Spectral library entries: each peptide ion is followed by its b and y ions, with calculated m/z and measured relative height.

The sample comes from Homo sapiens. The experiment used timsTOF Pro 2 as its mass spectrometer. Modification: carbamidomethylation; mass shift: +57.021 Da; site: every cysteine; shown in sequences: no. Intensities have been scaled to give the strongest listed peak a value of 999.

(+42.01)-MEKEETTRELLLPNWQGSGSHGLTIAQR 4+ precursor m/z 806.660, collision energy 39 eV
303.178	280	y2
374.215	345	y3
431.196	219	b3
448.259	509	y8++
560.238	233	b4
563.802	266	y11++
588.346	266	y5
588.764	467	b9++
592.313	401	y12++
645.306	388	b10++
689.281	504	b5
701.430	238	y6
701.848	789	b11++
749.381	350	y14++
758.390	639	b12++
758.452	271	y7
806.403	490	y15++
806.916	775	b13++
854.929	999	y16++
863.938	360	b14++
891.376	406	b7
895.511	313	y8
911.471	243	y17++
968.013	294	y18++
982.543	182	y9
1039.564	261	y10
1049.517	383	b17++
1089.077	247	y20++
1121.544	215	b19++
1126.596	182	y11
1165.060	299	b20++
1183.618	388	y12
1461.227	514	b26++
1515.772	51	b12

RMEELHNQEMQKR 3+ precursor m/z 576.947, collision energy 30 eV
455.714	605	b7++
519.743	876	b8++
535.762	964	y8++
546.234	754	b4
562.313	587	y4
659.318	806	b5
691.356	657	y5
796.377	570	b6
819.414	999	y6
933.457	508	y7

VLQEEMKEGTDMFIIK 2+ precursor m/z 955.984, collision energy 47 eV
341.218	749	b3
373.281	228	y3
470.261	869	b4
520.349	869	y4
599.304	934	b5
651.390	999	y5
730.344	727	b6
766.417	803	y6
858.439	586	b7
924.486	815	y8
987.482	879	b8
1053.529	478	y9
1145.551	337	b10
1312.664	261	y11
1391.618	261	b12
1441.707	673	y12

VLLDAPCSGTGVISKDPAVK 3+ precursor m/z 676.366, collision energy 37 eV
213.160	296	b2
326.244	572	b3
414.271	677	y4
441.271	605	b4
507.303	526	y10++
529.298	375	y5
586.338	605	y12++
609.361	460	b6
629.854	335	y13++
657.393	506	y6
709.869	940	y14++
744.425	592	y7
749.900	453	b15++
758.395	999	y15++
793.914	493	y16++
851.427	592	y17++
857.509	401	y8
891.459	690	b18++
907.969	440	y18++
956.578	500	y9
964.512	598	y19++
1013.599	545	y10
1014.492	355	b10
1114.647	315	y11
1171.668	237	y12
1258.700	263	y13
1370.698	145	b14
1418.731	572	y14

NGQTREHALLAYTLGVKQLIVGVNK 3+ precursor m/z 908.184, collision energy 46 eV
261.156	398	y2
360.224	430	y3
401.178	461	b4
417.246	278	y4
447.712	677	b8++
504.254	746	b9++
560.797	809	b10++
577.866	367	y11++
596.315	999	b11++
677.847	443	b12++
684.932	600	y13++
728.371	493	b13++
742.482	411	y7
801.983	367	y15++
813.423	392	b15++
870.541	379	y8
894.418	588	b8
998.636	436	y9
1047.576	278	b19++
1120.586	405	b10
1154.726	152	y11
1191.623	291	b11
1231.698	272	b23++
1267.810	171	y12
1368.857	367	y13
1455.734	215	b13
1625.839	209	b15

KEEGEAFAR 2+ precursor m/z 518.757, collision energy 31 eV
246.156	229	y2
258.145	117	b2
387.187	227	b3
393.224	254	y3
464.262	151	y4
573.251	124	b5
593.304	124	y5
644.289	21	b6
650.326	635	y6
779.368	855	y7
791.357	151	b7
862.394	186	b8
908.411	999	y8

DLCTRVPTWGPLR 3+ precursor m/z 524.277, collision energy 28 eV
385.256	390	y3
413.732	373	y7++
442.277	307	y4
541.317	49	y9++
591.841	494	y10++
628.357	417	y5
646.298	225	b5
671.856	999	y11++
728.398	329	y12++
729.404	203	y6
745.366	489	b6
826.457	582	y7
925.525	187	y8
943.467	209	b8

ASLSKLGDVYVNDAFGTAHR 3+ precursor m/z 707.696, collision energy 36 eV
312.178	620	y2
383.215	605	y3
436.248	510	b9++
487.287	452	b5
494.733	481	y9++
517.779	671	b10++
541.284	539	y5
544.268	496	y10++
567.314	73	b11++
600.372	467	b6
625.799	583	y11++
657.393	416	b7
688.353	591	y6
717.367	999	b14++
732.847	452	y13++
759.390	663	y7
761.358	649	y14++
772.420	299	b8
817.900	635	y15++
871.488	489	b9
925.463	751	y17++
973.984	605	b19++
988.460	481	y9
1025.521	438	y19++
1034.552	474	b10
1133.620	394	b11
1250.591	284	y11
1433.727	102	b14

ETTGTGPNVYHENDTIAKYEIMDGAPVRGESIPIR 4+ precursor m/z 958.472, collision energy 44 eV
231.098	605	b2
626.362	342	y12++
857.400	605	b9
865.387	999	b16++
870.459	723	y16++
951.991	789	y17++
1167.548	289	b21++
1251.717	657	y12

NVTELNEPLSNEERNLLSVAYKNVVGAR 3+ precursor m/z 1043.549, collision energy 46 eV
214.119	362	b2
444.209	656	b4
489.280	979	y9++
557.293	705	b5
615.357	441	y6
743.452	186	y7
800.378	539	b7
906.516	568	y8
977.553	744	y9
983.497	685	b17++
1016.550	754	y18++
1027.013	441	b18++
1076.621	392	y10
1112.066	735	b20++
1163.653	901	y11
1165.135	529	y21++
1276.737	500	y12
1286.677	480	y23++
1389.821	470	y13
1407.741	88	y25++
1458.265	999	y26++

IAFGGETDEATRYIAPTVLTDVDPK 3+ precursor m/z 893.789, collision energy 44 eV
244.166	523	y2
332.197	999	b3
359.193	507	y3
458.261	555	y4
542.798	936	y10++
573.288	293	y5
575.282	404	b6
624.796	666	b12++
674.336	404	y6
676.330	547	b7
706.328	967	b13++
787.420	404	y7
794.441	539	y14++
798.389	888	b15++
846.915	595	b16++
880.483	674	y16++
886.488	293	y8
1002.518	500	y18++
1003.515	571	b19++
1053.042	468	y19++
1054.039	460	b20++
1084.589	658	y10
1146.074	824	y21++
1155.626	468	y11
1161.087	547	b22++
1174.584	309	y22++
1248.119	507	y23++
1248.585	658	b12
1268.710	357	y12
1283.637	436	y24++
1411.649	246	b13

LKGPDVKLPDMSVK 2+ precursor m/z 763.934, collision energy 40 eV
333.213	936	y3
464.254	448	y4
511.287	771	b5
610.356	551	b6
676.333	999	y6
738.451	614	b7
789.417	330	y7
851.535	448	b8
917.512	551	y8
1016.581	739	y9
1063.615	716	b10
1131.608	527	y10
1194.655	401	b11
1228.661	165	y11
1281.687	260	b12
1285.682	307	y12
1380.755	236	b13

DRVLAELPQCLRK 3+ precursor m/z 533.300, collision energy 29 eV
303.214	421	y2
352.697	410	y5++
371.204	385	b3
401.224	407	y6++
416.298	221	y3
447.756	439	b8++
457.766	150	y7++
484.288	200	b4
511.785	464	b9++
522.287	253	y8++
555.325	614	b5
576.329	300	y4
663.882	339	y11++
684.367	999	b6
704.387	450	y5
726.393	314	b12++
797.452	400	b7
801.440	935	y6
914.524	171	y7
1022.563	189	b9